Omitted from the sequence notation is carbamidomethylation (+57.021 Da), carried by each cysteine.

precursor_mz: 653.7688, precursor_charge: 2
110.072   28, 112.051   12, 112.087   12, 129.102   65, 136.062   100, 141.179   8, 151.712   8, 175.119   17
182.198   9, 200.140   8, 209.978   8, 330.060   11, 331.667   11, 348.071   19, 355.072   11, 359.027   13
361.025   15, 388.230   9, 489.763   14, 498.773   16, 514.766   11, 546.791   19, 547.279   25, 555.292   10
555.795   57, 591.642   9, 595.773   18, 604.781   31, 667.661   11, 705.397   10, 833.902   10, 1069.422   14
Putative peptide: no confident match
Measured neutral mass: 1305.523 Da

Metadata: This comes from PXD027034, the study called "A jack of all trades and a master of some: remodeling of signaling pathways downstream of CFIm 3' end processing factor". Sample source (organism): Homo sapiens. Recorded for this sample: material: cultured cells (cell line). Measurements were performed with Q Exactive HF as the instrument.